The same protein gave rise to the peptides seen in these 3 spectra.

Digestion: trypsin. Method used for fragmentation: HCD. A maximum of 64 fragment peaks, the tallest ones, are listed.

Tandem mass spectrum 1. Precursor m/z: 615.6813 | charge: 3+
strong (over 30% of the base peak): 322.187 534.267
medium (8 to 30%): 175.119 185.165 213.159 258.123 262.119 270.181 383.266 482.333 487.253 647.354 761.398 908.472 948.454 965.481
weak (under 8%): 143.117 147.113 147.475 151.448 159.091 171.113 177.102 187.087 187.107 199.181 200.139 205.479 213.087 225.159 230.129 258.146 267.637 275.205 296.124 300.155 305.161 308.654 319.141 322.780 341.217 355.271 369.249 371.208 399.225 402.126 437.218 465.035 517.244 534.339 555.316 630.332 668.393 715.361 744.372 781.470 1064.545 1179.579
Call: LVGLVLADVGFNLPDFR (almost certain, 99%)
Marked peaks: internal GL-CO = 143.117 | internal GL = 171.113 | y_1 = 175.119 | a_2 = 185.165 | internal PD = 213.087 | b_2 = 213.159 | internal FN = 262.119 | y_4²⁺ = 267.637 | b_3 = 270.181 | internal LAD = 300.155 | y_2-NH3 = 305.161 | internal GFN = 319.141 | y_2 = 322.187 | a_4 = 355.271 | internal VGLV = 369.249 | b_4 = 383.266 | internal VLAD = 399.225 | y_3 = 437.218 | b_5 = 482.333 | y_4-NH3 = 517.244 | y_4 = 534.267 | y_5 = 647.354 | y_6-NH3 = 744.372 | y_6 = 761.398 | y_8-NH3 = 948.454 | y_8 = 965.481 | y_9 = 1064.545 | y_10 = 1179.579

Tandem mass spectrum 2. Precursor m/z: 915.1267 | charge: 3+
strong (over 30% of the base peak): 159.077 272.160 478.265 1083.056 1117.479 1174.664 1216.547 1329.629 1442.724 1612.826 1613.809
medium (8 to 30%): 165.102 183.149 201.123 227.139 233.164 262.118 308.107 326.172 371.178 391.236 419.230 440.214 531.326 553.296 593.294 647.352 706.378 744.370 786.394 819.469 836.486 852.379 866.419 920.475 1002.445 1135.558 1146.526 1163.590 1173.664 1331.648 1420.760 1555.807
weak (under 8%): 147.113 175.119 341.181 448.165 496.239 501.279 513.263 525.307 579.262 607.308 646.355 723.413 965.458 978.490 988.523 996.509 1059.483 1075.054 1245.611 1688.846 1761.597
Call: SALFC[Carbamidomethyl]PIDNLGLIIVDEEHEPSFK (almost certain, 99%)
Marked peaks: y_1 = 147.113 | b_2 = 159.077 | b_3 = 272.160 | internal FC[Carbamidomethyl] = 308.107 | internal PID = 326.172 | a_4 = 391.236 | b_4 = 419.230 | internal PIDN = 440.214 | y_4 = 478.265 | internal PIDNL = 553.296 | b_5 = 579.262 | y_5 = 607.308 | y_6 = 744.370 | y_16²⁺ = 920.475 | y_8 = 1002.445 | y_19²⁺ = 1083.056 | y_9 = 1117.479 | y_10 = 1216.547 | y_11 = 1329.629 | y_12 = 1442.724 | y_13 = 1555.807 | y_14 = 1612.826

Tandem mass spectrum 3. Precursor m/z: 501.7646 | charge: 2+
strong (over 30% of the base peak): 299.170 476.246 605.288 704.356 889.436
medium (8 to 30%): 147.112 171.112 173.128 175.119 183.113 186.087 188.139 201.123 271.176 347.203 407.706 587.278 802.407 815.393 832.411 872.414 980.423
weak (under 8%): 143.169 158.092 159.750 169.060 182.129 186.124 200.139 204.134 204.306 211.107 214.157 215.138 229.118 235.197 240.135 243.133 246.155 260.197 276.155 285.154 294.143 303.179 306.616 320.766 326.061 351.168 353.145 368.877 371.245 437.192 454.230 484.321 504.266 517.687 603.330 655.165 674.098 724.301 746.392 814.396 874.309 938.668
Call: LGQVEETAR (almost certain, 99%)
Marked peaks: y_1-NH3 = 158.092 | b_2 = 171.112 | y_1 = 175.119 | internal GQ = 186.087 | internal VE-CO = 201.123 | internal VE-H2O = 211.107 | internal VE = 229.118 | y_2 = 246.155 | a_3 = 271.176 | internal GQV = 285.154 | y_5-H2O²⁺ = 294.143 | b_3 = 299.170 | y_3 = 347.203 | y_7-H2O²⁺ = 407.706 | y_4 = 476.246 | y_5-H2O = 587.278 | y_5 = 605.288 | y_6 = 704.356 | y_7-NH3 = 815.393 | y_7 = 832.411 | y_8-NH3 = 872.414 | y_8 = 889.436

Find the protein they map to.
Replication restart protein PriA (priA, A0A1Z3N3Z9, Bdellovibrio bacteriovorus).

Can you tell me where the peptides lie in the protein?
SALFCPIDNLGLIIVDEEHEPSFK (234-257), LVGLVLADVGFNLPDFR (496-512), LGQVEETAR (593-601).

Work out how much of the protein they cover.
A total of 50 of 681 residues (7%).